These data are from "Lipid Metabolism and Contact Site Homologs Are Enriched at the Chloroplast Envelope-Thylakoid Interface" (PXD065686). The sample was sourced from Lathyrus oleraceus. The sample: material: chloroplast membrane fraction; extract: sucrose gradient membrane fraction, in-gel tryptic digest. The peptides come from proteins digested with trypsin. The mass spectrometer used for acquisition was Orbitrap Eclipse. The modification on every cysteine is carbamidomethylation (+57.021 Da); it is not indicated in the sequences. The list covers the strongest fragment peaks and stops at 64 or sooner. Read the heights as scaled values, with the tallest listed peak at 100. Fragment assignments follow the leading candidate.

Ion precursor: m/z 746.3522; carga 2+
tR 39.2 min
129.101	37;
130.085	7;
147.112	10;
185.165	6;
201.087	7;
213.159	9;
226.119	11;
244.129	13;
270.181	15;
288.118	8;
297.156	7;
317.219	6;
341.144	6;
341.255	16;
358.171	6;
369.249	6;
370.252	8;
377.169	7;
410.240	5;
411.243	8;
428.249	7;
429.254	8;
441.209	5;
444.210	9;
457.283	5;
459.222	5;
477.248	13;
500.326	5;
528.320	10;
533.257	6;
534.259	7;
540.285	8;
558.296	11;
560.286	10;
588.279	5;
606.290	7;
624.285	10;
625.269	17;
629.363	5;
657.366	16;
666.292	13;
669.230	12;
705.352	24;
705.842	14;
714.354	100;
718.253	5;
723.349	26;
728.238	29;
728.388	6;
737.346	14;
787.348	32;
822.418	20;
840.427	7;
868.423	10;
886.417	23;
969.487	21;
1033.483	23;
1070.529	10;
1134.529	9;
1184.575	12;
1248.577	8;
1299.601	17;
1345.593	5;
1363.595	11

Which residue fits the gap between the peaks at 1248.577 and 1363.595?
The gap comes to 115.018. The residue that fits is aspartate (D), residue mass 115.027.

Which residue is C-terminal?
That is lysine (K).

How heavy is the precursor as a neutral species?
1490.690 Da, obtained as 2 × (m/z − 1.00728).

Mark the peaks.
129.101 y1-H2O | 130.085 y1-NH3 | 147.112 y1 | 226.119 b2-H2O | 244.129 b2 | 317.219 y3 | 341.144 b3-NH3 | 358.171 b3 | 441.209 b4-H2O | 459.222 b4 | 477.248 y4 | 560.286 y5-CH4SO | 588.279 b5-H2O | 606.290 b5 | 624.285 y5 | 705.352 b6 | 714.354 parent-CH4SO^2 | 723.349 y6-CH4SO | 737.346 parent-H2O^2 | 787.348 y6 | 822.418 y7-CH4SO | 840.427 a7 | 868.423 b7 | 886.417 y7 | 969.487 y8-CH4SO | 1033.483 y8 | 1070.529 y9-CH4SO | 1134.529 y9 | 1184.575 y10-CH4SO | 1248.577 y10 | 1299.601 y11-CH4SO | 1345.593 b11 | 1363.595 y11

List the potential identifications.
KDNTFVYM[+15.9949]CGLK
Estimated confidence: 0.99

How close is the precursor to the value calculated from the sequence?
+0.1 ppm, based on a calculated m/z of 746.3522.

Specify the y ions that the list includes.
y1, y3, y4, y5, y6, y7, y8, y9, y10 and y11.

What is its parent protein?
Ferredoxin--NADP reductase, leaf isozyme, chloroplastic (PETH, P10933, Pisum sativum), residues 310 to 321; number of other genes with the same peptide: 1.